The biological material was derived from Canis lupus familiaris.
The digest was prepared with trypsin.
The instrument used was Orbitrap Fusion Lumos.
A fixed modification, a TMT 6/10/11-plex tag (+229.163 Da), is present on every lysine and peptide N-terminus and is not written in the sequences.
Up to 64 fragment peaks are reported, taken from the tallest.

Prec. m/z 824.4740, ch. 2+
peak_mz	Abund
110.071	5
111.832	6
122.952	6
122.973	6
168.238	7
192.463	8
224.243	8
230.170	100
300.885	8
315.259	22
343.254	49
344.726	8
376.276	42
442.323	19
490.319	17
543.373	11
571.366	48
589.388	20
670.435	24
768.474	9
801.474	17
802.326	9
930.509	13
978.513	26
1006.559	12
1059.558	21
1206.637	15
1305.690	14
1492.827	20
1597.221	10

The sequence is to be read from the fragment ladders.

With a charge of 2+, the precursor at m/z 824.4740 amounts to 1646.933 Da as a neutral molecule.

In the y series, reading runs from the C-terminus and begins at water plus a proton (19.018):
y1 376.276: +357.258 = K(+229.16)
y2 490.319: +114.043 = N
y3 589.388: +99.069 = V
y 978.513: +389.125 = an open gap
y 1305.690: +327.177 = an open gap
The last y ion falls 342.25 short of MH+, which corresponds to L/I with the terminal +229.16

The b series goes from the N-terminus, and its starting value is a proton (1.007):
b1 343.254: +342.247 = L/I with the terminal +229.16
b2 442.323: +99.069 = V
b3 571.366: +129.043 = E
b4 670.435: +99.069 = V
b5 801.474: +131.039 = M
b6 930.509: +129.035 = E
b7 1059.558: +129.049 = E
From the last b ion to the whole peptide (MH+, less water): 570.37 = an open gap

The peptide comes out as LVEVMEEVNK, calculated mass 1646.932 Da. The masses do not tell L from I, so that choice is not read from the ladders.

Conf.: secure
Ion assignments:
m/z 230.170: whole tag
m/z 315.259: a1
m/z 343.254: b1
m/z 376.276: y1
m/z 442.323: b2
m/z 490.319: y2
m/z 543.373: a3
m/z 571.366: b3
m/z 589.388: y3
m/z 670.435: b4
m/z 801.474: b5
m/z 930.509: b6
m/z 978.513: y6
m/z 1059.558: b7
m/z 1305.690: y9